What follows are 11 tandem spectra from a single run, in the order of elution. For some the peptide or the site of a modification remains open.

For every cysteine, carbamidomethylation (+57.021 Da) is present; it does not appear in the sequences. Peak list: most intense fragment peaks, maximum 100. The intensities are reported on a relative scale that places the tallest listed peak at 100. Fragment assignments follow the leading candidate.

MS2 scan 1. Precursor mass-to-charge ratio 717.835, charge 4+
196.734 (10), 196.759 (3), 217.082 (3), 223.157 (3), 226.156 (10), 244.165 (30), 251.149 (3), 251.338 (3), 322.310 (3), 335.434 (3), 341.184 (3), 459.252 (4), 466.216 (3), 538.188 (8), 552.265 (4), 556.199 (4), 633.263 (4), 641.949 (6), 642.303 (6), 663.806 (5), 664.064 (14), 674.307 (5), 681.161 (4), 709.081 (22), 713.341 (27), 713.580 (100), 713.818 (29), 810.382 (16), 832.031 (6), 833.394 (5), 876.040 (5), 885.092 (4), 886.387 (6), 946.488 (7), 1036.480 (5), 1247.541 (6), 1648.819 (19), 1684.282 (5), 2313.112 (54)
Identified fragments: y2 +PK 244.165 | y4 +TN 459.252 | y8 833.394 | y9 +L 946.488 | y21 2313.112 | b2 +ES 217.082 | b5 +SHD 556.199 | y2-18 226.156 | y3-17 341.184 | b5-18 538.188 | b23-17(2+) 1247.541 | prec-18(4+) 713.341 | prec-17(4+) 713.580 | internal DHGR 466.216
Possible sequences:
* ESSHDHGRDQSLSTRNDLGTSETNPK, low

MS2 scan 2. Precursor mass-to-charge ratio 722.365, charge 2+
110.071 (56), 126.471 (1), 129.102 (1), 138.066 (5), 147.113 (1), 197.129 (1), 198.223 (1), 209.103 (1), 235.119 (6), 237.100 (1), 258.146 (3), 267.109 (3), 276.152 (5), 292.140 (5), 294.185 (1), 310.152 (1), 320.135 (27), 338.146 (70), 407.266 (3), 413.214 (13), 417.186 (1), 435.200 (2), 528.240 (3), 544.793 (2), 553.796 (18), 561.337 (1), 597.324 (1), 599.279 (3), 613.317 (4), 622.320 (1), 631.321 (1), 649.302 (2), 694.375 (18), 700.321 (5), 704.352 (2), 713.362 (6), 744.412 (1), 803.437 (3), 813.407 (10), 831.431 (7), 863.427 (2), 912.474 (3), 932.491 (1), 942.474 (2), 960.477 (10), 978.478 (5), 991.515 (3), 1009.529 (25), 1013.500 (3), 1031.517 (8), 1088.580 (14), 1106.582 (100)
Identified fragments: y1 +K 147.113 | y2 +E 276.152 | y3 +H 413.214 | y4 +D 528.240 | y5 +A 599.279 | y6 +T 700.321 | y7 +L 813.407 | y8 +V 912.474 | y9 +P 1009.529 | y10 +P 1106.582 | y10(2+) 553.796 | y11(2+) +H 622.320 | b3 +EAH 338.146 | b4 +P 435.200 | b6 +PV 631.321 | b7 +L 744.412 | b10 +TAD 1031.517 | b12(2+) +HE 649.302 | y1-18 129.102 | y2-18 258.146 | y9-18 991.515 | y10-18 1088.580 | y10-18(2+) 544.793 | b3-18 320.135 | b4-18 417.186 | b6-18 613.317 | b10-18 1013.500 | a3 310.152 | prec-18(2+) 713.362 | internal PV 197.129 | internal AH 209.103 | internal HP 235.119 | internal HE 267.109 | internal PPVL 407.266 | internal PVLTAD 597.324 | immonium H 110.071
Possible sequences:
* EAHPPVLTADHEK, very high
PTMs: none | Bond coverage: 11 of 12

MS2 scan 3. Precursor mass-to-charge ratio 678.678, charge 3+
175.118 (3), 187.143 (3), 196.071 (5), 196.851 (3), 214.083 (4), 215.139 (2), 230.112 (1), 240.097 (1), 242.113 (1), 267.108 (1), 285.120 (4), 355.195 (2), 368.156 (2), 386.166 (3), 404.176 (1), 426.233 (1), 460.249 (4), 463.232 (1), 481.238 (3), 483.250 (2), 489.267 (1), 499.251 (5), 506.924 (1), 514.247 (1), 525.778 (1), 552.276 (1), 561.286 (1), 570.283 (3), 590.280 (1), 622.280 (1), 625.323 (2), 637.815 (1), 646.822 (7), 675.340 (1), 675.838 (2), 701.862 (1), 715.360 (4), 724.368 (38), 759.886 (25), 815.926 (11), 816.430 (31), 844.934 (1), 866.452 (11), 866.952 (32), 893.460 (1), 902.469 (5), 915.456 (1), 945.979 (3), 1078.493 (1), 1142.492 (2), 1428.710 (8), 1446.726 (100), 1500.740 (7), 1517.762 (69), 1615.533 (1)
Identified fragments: y1 +R 175.118 | y4 +PTS 460.249 | y12(2+) 675.340 | y13 +P 1446.726 | y14 +A 1517.762 | y15(2+) +L 815.926 | y16(2+) +T 866.452 | b5 404.176 | y8-17 915.456 | y10-17(2+) 552.276 | y13-18 1428.710 | y14-17 1500.740 | y17-17(2+) 893.460 | b3-18 214.083 | b4-18 285.120 | b5-18 386.166 | b6-18 499.251 | b7-18 570.283 | internal TL-28 187.143 | internal TL 215.139 | internal TQ 230.112
Possible sequences:
* GSSATLAPTQSTSQTRPTSR, high
PTMs: none | Bond coverage: 7 of 19

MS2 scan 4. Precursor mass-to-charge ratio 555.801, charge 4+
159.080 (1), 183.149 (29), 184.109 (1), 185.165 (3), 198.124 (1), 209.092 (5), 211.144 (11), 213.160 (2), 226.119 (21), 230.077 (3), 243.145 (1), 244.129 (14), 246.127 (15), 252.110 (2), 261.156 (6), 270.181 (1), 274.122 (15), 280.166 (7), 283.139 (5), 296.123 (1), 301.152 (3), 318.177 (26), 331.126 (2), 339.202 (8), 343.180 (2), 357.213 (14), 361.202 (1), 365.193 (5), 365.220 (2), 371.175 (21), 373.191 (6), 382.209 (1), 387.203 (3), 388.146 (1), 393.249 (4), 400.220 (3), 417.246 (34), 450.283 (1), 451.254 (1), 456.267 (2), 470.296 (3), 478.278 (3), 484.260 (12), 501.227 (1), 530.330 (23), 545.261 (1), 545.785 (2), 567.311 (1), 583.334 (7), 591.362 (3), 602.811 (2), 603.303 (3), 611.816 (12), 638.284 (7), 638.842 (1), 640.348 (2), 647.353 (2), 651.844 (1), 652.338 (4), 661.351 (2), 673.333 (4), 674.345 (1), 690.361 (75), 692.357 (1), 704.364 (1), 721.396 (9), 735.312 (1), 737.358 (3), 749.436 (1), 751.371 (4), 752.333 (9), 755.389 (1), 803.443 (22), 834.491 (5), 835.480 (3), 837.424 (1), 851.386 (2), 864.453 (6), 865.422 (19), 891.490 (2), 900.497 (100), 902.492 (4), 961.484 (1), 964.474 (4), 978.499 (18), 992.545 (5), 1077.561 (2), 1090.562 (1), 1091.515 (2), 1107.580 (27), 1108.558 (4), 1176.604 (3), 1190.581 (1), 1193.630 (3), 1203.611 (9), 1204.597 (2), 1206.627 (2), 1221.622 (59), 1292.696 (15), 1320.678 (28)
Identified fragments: y2 +NK 261.156 | y3 +G 318.177 | y4 +V 417.246 | y5 +I 530.330 | y6 +C 690.361 | y7 +I 803.443 | y8 +P 900.497 | b2 +DK 244.129 | b3 +I 357.213 | b4 +L 470.296 | b6 +NH 721.396 | b6(2+) 361.202 | b7 +L 834.491 | b9 +GT 992.545 | b10 +D 1107.580 | b11 +N 1221.622 | b12 +V 1320.678 | y2-18 243.145 | y3-17 301.152 | y4-17 400.220 | y6-17 673.333 | b2-18 226.119 | b3-18 339.202 | b5-17 567.311 | b10-17 1090.562 | b10-17(2+) 545.785 | b11-18 1203.611 | b11-17 1204.597 | b12-18(2+) 651.844 | b12-17(2+) 652.338 | b15-17(2+) 837.424 | a11 1193.630 | a12 1292.696 | internal PI-28 183.149 | internal IV-28 185.165 | internal PI 211.144 | internal IV 213.160 | internal DN 230.077 | internal IC-28 246.127 | internal NH 252.110 | internal IVG 270.181 | internal IC 274.122 | internal TDN 331.126 | internal LNH 365.193 | internal PIC 371.175 | internal CIV 373.191 | internal ICI 387.203 | internal GTDN 388.146 | internal ILNH 478.278 | internal PICI 484.260 | internal PICIVG 640.348
Possible sequences:
* DKILNHLGTDNVPICIVGNK, very high
PTMs: only the fixed ones | Bond coverage: 15 of 19

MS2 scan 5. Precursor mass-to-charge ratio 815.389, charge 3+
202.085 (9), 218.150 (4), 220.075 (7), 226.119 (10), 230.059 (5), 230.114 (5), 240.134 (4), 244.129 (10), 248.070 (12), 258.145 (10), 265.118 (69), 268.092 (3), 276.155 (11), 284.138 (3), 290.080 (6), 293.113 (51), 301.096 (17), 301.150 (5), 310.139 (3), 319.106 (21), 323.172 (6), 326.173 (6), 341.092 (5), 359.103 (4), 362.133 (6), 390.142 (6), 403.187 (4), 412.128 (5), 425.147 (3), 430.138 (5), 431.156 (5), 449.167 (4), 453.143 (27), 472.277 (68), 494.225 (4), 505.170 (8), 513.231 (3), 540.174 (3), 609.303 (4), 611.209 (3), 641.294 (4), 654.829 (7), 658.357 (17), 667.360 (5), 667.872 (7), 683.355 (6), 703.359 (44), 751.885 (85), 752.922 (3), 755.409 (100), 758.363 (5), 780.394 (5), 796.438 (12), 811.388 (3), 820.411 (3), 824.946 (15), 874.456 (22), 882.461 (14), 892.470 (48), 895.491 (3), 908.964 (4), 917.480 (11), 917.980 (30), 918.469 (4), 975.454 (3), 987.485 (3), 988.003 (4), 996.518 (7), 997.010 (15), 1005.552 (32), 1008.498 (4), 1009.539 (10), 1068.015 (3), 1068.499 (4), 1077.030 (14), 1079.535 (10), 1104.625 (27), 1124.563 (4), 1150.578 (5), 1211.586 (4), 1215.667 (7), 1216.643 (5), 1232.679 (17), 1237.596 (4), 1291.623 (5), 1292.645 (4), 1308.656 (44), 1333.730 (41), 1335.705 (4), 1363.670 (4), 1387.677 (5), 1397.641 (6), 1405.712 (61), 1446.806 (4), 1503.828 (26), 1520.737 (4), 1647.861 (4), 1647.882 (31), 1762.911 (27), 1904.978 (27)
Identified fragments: y2 +EK 276.155 | y4 +PV 472.277 | y5 +W 658.357 | y6 +P 755.409 | y7 +H 892.470 | y8 +I 1005.552 | y9 +V 1104.625 | y10 +Q 1232.679 | y11 +T 1333.730 | y11(2+) 667.360 | y12 +L 1446.806 | y13 +G 1503.828 | y15 +GS 1647.882 | y16 +D 1762.911 | y17(2+) +A 917.480 | y18 +A 1904.978 | y19(2+) +S 996.518 | b2 +YE 293.113 | b3 +C 453.143 | b4 +S 540.174 | b5 +A 611.209 | y2-18 258.145 | y7-18 874.456 | y10-17 1215.667 | y17-17(2+) 908.964 | y19-17(2+) 988.003 | y20-17(2+) 1068.015 | a2 265.118 | a3 425.147 | internal CS-28 220.075 | internal CS-18 230.059 | internal TQ 230.114 | internal CS 248.070 | internal PW 284.138 | internal EC 290.080 | internal CSA-18 301.096 | internal CSA 319.106 | internal PVE 326.173 | internal CSAA 390.142 | internal PWPVE 609.303
Possible sequences:
* YECSAADGSGLTQVIHPWPVEK, very high
PTMs: only the fixed ones | Bond coverage: 17 of 21
Probable second peptide in the scan: AGPPPSDNVLFNGFAK, charge 2, m/z 815.92; its peaks: y2 218.150 | b3 226.119 | b4 323.172 | y6 683.355 | y7 796.438 | y12 1308.656 | y13 1405.712

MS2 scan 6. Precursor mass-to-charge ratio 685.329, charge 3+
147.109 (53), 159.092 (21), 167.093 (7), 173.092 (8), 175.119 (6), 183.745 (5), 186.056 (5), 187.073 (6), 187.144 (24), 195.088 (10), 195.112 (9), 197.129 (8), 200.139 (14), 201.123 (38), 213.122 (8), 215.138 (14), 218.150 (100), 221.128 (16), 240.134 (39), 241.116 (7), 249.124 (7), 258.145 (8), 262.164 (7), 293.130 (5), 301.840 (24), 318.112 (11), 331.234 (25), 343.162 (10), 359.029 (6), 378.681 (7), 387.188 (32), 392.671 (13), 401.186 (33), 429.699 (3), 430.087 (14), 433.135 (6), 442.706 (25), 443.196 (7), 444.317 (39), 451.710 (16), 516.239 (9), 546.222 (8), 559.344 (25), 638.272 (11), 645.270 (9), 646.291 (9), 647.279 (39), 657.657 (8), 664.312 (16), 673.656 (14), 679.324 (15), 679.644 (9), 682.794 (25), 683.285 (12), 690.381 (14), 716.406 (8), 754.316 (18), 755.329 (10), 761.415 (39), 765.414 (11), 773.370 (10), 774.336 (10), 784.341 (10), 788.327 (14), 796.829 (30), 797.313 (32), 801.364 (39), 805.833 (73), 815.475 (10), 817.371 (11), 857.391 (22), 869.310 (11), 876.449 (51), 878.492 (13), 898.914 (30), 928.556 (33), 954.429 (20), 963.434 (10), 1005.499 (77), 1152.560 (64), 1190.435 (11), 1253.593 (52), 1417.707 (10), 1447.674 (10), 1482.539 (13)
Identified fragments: y2 +AK 218.150 | y3 +I 331.234 | y4 +L 444.317 | y5 +D 559.344 | y6 +M 690.381 | y7 +A 761.415 | y8 +D 876.449 | y9 +E 1005.499 | y10 +F 1152.560 | y11 +T 1253.593 | y13 +GH 1447.674 | y15(2+) +YW 898.914 | y16(2+) +E 963.434 | b2 +KE 258.145 | b5 +YWG 664.312 | b6 +H 801.364 | b6(2+) 401.186 | b7(2+) +T 451.710 | b10(2+) +FED 647.279 | b11(2+) +A 682.794 | b13(2+) +MD 805.833 | b16(2+) +LIA 954.429 | y2-18 200.139 | y2-17 201.123 | b2-18 240.134 | b2-17 241.116 | b5-18 646.291 | b6-17 784.341 | b6-17(2+) 392.671 | b7-18(2+) 442.706 | b7-17(2+) 443.196 | b8-18(2+) 516.239 | b10-18(2+) 638.272 | b13-18(2+) 796.829 | b13-17(2+) 797.313 | a6 773.370 | prec-18(3+) 679.324 | prec-17(3+) 679.644 | internal GH-28 167.093 | internal DA 187.073 | internal GH 195.088 | internal TF-28 221.128 | internal TF 249.124 | internal DAM 318.112 | internal DAMD 433.135 | immonium W 159.092
Possible sequences:
* KEYWGHTFEDAMDLIAK, very high
PTMs: none | Bond coverage: 15 of 16

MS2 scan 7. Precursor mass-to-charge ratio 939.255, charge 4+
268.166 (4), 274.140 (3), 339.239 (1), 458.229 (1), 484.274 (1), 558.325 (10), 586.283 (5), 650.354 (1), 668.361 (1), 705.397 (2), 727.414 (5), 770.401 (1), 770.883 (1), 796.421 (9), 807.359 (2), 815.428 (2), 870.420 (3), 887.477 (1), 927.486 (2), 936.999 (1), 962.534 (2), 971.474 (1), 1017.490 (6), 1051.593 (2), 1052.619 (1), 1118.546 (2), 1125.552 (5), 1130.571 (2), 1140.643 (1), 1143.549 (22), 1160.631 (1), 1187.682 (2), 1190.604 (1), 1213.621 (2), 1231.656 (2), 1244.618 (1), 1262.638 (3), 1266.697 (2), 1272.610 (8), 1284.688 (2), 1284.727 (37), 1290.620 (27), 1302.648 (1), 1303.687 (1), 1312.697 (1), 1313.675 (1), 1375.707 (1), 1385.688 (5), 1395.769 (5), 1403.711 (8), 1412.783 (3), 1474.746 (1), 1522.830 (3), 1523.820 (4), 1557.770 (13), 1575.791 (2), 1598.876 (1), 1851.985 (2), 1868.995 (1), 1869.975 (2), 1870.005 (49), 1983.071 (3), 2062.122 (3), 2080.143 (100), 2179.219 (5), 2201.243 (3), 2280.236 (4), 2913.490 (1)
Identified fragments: y5 558.325 | y6 +F 705.397 | y9 +GSL 962.534 | y11 +PK 1187.682 | y12 +P 1284.727 | y13 +Q 1412.783 | y15 +SV 1598.876 | y18 +PSS 1870.005 | y19 +L 1983.071 | y20 +P 2080.143 | y21 +V 2179.219 | y22 +T 2280.236 | y22(2+) 1140.643 | b3 +TAT 274.140 | b5 +PI 484.274 | b9 927.486 | b11 +TD 1143.549 | b12 +F 1290.620 | b13 +L 1403.711 | b14 +A 1474.746 | b15 +T 1575.791 | y12-18 1266.697 | y13-17 1395.769 | y18-18 1851.985 | y20-18 2062.122 | b11-18 1125.552 | b12-18 1272.610 | b13-18 1385.688 | b15-18 1557.770 | a13 1375.707 | internal PIK 339.239 | internal PSSSVQ 586.283
Possible sequences:
* TATPIKGEETDFLATVPLPSSSVQPPKGSLFPNISK, very high
PTMs: none | Bond coverage: 18 of 35

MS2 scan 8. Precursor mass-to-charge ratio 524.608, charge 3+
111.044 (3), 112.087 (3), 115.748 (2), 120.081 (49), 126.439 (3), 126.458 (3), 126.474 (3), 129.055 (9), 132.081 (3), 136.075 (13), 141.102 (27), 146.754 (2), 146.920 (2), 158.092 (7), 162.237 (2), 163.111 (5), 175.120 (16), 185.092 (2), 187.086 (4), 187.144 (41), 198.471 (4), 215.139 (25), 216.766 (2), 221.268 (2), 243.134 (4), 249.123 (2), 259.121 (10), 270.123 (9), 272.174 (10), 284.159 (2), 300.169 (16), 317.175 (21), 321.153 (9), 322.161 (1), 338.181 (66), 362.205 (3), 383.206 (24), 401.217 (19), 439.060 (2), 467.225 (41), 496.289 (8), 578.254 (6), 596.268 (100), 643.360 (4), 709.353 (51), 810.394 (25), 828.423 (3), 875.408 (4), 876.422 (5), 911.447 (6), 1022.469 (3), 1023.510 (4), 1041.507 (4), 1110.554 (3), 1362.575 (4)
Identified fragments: y1 +R 175.120 | y2 +Y 338.181 | y3 +E 467.225 | y4 +E 596.268 | y5 +L 709.353 | y6 +T 810.394 | y7 +T 911.447 | b2 +IW 300.169 | b3 +T 401.217 | y1-17 158.092 | y2-17 321.153 | y4-18 578.254 | b3-18 383.206 | b4-18 496.289 | b5-18 643.360 | a2 272.174 | internal TL-28 187.144 | internal TL 215.139 | internal LE 243.134 | internal FT 249.123 | internal TLF 362.205 | immonium R-17 112.087 | immonium F 120.081 | immonium Y 136.075
Possible sequences:
* IWTLFTTLEEYR, very high
PTMs: none | Bond coverage: 9 of 11

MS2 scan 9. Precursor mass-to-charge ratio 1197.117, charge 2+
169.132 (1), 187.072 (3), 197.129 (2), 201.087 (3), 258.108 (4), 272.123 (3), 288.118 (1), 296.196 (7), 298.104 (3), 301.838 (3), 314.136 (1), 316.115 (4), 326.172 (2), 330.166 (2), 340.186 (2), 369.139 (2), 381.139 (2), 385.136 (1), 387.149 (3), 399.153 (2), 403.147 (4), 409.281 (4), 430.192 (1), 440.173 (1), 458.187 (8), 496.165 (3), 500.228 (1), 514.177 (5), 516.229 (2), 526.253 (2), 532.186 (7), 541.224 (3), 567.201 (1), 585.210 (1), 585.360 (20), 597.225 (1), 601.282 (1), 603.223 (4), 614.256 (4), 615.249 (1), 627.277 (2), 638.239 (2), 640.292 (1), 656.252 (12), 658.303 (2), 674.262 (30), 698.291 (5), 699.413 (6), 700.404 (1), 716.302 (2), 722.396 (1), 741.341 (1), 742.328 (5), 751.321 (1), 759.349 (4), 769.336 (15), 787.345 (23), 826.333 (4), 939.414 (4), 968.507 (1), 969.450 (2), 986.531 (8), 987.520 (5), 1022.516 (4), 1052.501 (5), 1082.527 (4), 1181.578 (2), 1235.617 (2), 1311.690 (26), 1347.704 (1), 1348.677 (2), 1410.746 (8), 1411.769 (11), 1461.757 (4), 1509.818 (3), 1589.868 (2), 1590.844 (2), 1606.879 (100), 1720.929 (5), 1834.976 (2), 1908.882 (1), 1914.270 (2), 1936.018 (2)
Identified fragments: y5 585.360 | y6 +N 699.413 | y8 +TW 986.531 | y11 +IPD 1311.690 | y12 +V 1410.746 | y13 +V 1509.818 | y14 +P 1606.879 | y16 +DI 1834.976 | y17 +T 1936.018 | y17(2+) 968.507 | b3 +AAE 272.123 | b5 +GE 458.187 | b7 +TD 674.262 | b8 +I 787.345 | b11 +PVV 1082.527 | y10-17 1181.578 | y14-17 1589.868 | b5-18 440.173 | b6-18 541.224 | b7-18 656.252 | b8-18 769.336 | a5 430.192 | a8 759.349 | internal PV-28 169.132 | internal EG 187.072 | internal PV 197.129 | internal AE 201.087 | internal AEG 258.108 | internal GET 288.118 | internal PVV 296.196 | internal EGE-18 298.104 | internal PDT 314.136 | internal EGE 316.115 | internal DIP 326.172 | internal TDI 330.166 | internal AEGE 387.149 | internal GETD 403.147 | internal IPVV 409.281 | internal PDTWN 614.256
Possible sequences:
* AAEGETDIPVVIPDTWNPDILK, very high
PTMs: none | Bond coverage: 11 of 21

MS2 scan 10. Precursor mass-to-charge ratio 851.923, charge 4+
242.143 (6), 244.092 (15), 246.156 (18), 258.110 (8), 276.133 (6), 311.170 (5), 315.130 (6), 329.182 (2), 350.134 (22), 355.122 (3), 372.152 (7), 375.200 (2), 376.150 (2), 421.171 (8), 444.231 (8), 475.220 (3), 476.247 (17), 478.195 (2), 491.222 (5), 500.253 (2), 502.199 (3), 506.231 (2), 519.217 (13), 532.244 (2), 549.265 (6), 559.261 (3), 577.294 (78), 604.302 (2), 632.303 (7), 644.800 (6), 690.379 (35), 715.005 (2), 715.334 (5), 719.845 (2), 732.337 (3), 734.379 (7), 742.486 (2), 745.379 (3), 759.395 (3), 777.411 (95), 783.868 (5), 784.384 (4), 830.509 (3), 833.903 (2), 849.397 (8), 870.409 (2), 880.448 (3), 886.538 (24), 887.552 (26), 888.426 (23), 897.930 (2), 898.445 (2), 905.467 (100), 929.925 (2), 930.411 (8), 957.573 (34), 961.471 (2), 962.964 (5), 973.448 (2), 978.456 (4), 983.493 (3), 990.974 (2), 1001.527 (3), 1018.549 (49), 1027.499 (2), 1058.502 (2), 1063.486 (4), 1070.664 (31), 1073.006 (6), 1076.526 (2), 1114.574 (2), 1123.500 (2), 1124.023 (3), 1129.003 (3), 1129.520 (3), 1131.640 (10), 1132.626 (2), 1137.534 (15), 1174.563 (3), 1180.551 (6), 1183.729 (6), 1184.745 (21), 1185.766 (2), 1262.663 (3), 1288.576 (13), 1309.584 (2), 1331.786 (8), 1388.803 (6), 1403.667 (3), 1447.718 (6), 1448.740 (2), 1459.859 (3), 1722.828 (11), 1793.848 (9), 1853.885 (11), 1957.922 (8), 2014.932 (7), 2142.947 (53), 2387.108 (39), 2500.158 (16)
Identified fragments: y2 +AR 246.156 | y3 +E 375.200 | y4 +T 476.247 | y5 +T 577.294 | y6 +I 690.379 | y7 +S 777.411 | y8 +Q 905.467 | y9 +L 1018.549 | y10 +L 1131.640 | y11 +M 1262.663 | y20(3+) 745.379 | b3 +YGE 350.134 | b4 +A 421.171 | b5 +G 478.195 | b17(2+) 929.925 | b18 +V 1957.922 | b19 +G 2014.932 | b20(3+) +Q 715.005 | b21(2+) +M 1137.534 | b22 +L 2387.108 | y7-18 759.395 | y8-18(2+) 444.231 | y9-17 1001.527 | y18-18(2+) 983.493 | b13-18 1403.667 | b20-17(2+) 1063.486 | b21-17(2+) 1129.003 | internal GEA 258.110 | internal LQS-18 311.170 | internal LQS 329.182 | b20(3+)+i 715.334
Possible sequences:
* YGEAGVYGFLNHLNAHDVGQMLLQSITTEAR, very high
PTMs: none | Bond coverage: 17 of 30
Probable second peptide in the scan: DQAGFILAGSALNLLAK, charge 2, m/z 851.48; its peaks: b2 244.092 | b3 315.130 | b4 372.152 | b5 519.217 | b6 632.303 | y7 742.486 | y9 886.538 | y10 957.573

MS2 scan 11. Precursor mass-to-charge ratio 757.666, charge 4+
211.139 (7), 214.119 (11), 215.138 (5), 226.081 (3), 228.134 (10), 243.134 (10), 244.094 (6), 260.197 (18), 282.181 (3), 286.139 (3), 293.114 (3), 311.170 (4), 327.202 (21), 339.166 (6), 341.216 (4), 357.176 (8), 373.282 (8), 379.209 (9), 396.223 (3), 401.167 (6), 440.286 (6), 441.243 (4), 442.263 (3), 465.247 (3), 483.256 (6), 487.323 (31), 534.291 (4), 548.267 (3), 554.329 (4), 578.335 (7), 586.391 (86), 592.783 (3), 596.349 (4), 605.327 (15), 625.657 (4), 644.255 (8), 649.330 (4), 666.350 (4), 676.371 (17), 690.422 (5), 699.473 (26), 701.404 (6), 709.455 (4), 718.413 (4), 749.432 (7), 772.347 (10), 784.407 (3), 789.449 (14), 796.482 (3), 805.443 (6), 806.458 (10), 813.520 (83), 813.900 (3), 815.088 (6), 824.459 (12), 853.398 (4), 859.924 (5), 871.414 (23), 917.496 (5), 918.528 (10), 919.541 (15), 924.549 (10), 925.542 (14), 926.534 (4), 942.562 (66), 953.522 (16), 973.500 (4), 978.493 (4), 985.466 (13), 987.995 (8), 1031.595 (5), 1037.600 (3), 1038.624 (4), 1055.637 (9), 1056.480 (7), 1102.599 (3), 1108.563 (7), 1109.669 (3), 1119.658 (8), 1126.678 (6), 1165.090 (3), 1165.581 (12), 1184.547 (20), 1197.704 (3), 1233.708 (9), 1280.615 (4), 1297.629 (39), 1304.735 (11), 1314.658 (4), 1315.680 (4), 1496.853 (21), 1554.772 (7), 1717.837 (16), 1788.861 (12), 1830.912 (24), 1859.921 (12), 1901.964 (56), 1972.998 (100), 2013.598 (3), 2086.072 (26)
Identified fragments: y2 +LK 260.197 | y3 +I 373.282 | y4 +N 487.323 | y5 +V 586.391 | y6 +I 699.473 | y7 +N 813.520 | y8 +E 942.562 | y9 +L 1055.637 | y10 +A 1126.678 | y11 +A 1197.704 | b3 +LGD 286.139 | b4 +D 401.167 | b6 +QD 644.255 | b7 +K 772.347 | b8 +V 871.414 | b9 +N 985.466 | b10 +A 1056.480 | b11 +Q 1184.547 | b11(2+) 592.783 | b12 +L 1297.629 | b12(2+) 649.330 | b14 +KE 1554.772 | b15 +Y 1717.837 | b16 +L 1830.912 | b17 +A 1901.964 | b18 +A 1972.998 | b19 +L 2086.072 | b21(2+) +EN 1165.090 | y7-17 796.482 | y8-18 924.549 | y8-17 925.542 | y9-17 1038.624 | y10-17 1109.669 | y20-18(2+) 1119.658 | b8-18 853.398 | b12-17 1280.615 | b18-17(2+) 978.493 | internal VN 214.119 | internal LE-28 215.138 | internal NI 228.134 | internal LE 243.134 | internal DQ 244.094 | internal EY 293.114 | internal NIV 327.202 | internal LEN-18 339.166 | internal NIL 341.216 | internal LEN 357.176 | internal IVNI 440.286 | internal NIVN 441.243 | internal LKEY 534.291
Possible sequences:
* LGDDQDKVNAQLKEYLAALENIVNILK, very high
PTMs: none | Bond coverage: 21 of 26

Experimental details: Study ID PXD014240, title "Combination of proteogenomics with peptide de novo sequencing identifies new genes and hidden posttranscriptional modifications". The sample is from Sordaria macrospora. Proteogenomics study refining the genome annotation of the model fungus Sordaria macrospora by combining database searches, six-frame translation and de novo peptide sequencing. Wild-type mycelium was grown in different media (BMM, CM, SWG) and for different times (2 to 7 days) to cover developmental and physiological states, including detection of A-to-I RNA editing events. Conditions of this sample: strain: R19027 (wild type); genotype: wild type; genome: PRJNA391581; material: mycelium; time: 7 days; medium: BMM liquid medium; method: trypsin digestion, pH 8. The proteins had been digested by trypsin.